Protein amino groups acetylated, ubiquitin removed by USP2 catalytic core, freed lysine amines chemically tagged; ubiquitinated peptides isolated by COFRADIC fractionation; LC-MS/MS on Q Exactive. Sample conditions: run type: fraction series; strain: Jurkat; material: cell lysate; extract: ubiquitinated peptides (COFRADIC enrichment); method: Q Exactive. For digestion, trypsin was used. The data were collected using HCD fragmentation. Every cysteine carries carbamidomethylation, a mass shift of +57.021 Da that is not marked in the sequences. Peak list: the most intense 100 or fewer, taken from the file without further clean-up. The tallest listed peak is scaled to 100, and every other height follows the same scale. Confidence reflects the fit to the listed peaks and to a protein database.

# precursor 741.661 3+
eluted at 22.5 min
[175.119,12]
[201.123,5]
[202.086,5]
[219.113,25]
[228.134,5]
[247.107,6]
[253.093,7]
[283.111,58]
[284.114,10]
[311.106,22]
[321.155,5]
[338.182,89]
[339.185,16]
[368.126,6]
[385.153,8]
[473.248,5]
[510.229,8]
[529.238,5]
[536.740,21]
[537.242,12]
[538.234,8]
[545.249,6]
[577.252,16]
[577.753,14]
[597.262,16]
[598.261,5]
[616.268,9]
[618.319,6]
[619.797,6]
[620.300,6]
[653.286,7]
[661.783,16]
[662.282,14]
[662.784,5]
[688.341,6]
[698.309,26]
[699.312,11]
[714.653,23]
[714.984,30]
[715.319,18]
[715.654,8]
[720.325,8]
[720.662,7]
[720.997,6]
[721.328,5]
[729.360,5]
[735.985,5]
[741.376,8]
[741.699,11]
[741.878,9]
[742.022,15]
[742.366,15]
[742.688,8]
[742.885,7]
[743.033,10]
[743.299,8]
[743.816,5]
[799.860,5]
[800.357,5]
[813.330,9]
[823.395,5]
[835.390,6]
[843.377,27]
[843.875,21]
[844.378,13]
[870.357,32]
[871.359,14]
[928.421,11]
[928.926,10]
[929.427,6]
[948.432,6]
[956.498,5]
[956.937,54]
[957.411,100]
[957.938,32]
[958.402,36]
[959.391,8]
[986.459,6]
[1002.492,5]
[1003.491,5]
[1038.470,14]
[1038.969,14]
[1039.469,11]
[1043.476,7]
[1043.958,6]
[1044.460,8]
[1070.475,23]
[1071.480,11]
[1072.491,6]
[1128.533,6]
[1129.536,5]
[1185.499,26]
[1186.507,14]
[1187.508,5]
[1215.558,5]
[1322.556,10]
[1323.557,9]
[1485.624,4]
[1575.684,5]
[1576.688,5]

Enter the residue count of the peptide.
19 residues long.

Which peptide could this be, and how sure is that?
{"M[Oxidation]YGK[Acetyl]SLYHDISGDTSGDYR": "98%"}

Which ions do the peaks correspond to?
175.12  y1
201.12  internal-SL
228.13  internal-GK[Acetyl]
247.11  y4-NH3^2
253.09  internal-HD
283.11  a2
284.11  a2 13C
311.11  b2
321.16  y2-NH3
338.18  y2
339.19  y2 13C
368.13  b3
510.23  y4
529.24  internal-LYHD
538.23  b4
577.25  b9^2
577.75  b9^2 13C
597.26  y5
598.26  y5 13C
661.78  y12^2
662.28  y12^2 13C
662.78  y12^2 13C2
698.31  y6
699.31  y6 13C
720.33  parent-CH4SO^3
720.66  parent-CH4SO^3 13C
721.00  parent-CH4SO^3 13C2
721.33  parent-CH4SO^3 13C3
735.99  parent-NH3^3
799.86  y14^2
800.36  y14^2 13C
813.33  y7
843.38  y15^2
843.88  y15^2 13C
844.38  y15^2 13C2
870.36  y8
871.36  y8 13C
928.42  y16^2
928.93  y16^2 13C
929.43  y16^2 13C2
956.94  y17^2
1038.47  b8
1039.47  b8 13C
1070.48  y10
1071.48  y10 13C
1072.49  y10 13C2
1185.50  y11
1186.51  y11 13C
1187.51  y11 13C2
1322.56  y12
1323.56  y12 13C
1485.62  y13

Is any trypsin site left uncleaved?
Missed sites: 0.

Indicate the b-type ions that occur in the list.
b2, b3, b4, b8 and b9.

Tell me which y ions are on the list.
y1, y2, y4, y5, y6, y7, y8, y10, y11, y12, y13, y14, y15, y16 and y17.